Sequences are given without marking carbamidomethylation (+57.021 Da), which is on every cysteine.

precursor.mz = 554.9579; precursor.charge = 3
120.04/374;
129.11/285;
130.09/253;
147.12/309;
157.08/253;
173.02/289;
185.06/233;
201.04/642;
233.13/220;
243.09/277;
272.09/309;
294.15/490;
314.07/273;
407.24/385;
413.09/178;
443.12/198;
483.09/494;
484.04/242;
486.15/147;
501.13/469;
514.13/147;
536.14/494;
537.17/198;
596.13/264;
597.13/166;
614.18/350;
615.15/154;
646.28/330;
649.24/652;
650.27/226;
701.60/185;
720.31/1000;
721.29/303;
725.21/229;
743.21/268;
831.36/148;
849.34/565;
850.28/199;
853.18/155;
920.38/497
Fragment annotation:
y1 +K 147.12
y2 +F 294.15
y3 +I 407.24
y4 +E 536.14
y5 +I 649.24
y6 +A 720.31
y7 +E 849.34
y8 +A 920.38
b5 501.13
b6 +L 614.18
b7 +E 743.21
y7-H2O 831.36
b4-NH3 413.09
b5-H2O 483.09
b6-H2O 596.13
b7-H2O 725.21
imm(F) 120.04
y4 isotope 537.17
b6 isotope 615.15
y5 isotope 650.27
y6 isotope 721.29
y7 isotope 850.28
Matches: {"QTAEALEAEAIEIFK": "99%"}
PTMs: none | Calculated monoisotopic mass: 1661.8512 Da | Error: +0.4 ppm | Share of listed intensity explained: 64% | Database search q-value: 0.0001 | Source protein: Glucosidase 2 subunit beta (GCS2beta, Q9VJD1) | Protein's organism: Drosophila melanogaster | Neutral mass: 1661.852 Da | Order not shown by the fragments: Q1-A5

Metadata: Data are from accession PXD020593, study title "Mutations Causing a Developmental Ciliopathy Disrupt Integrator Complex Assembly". Organisms in this study: Drosophila melanogaster and Homo sapiens. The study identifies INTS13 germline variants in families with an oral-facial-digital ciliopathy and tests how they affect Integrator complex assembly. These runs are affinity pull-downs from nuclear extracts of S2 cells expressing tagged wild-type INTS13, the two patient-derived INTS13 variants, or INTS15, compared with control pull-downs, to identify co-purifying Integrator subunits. Conditions of this sample: strain: S2. The protein sample was treated with trypsin for digestion. The instrument used was Orbitrap Fusion. Fragment tolerance: 0.5 m/z.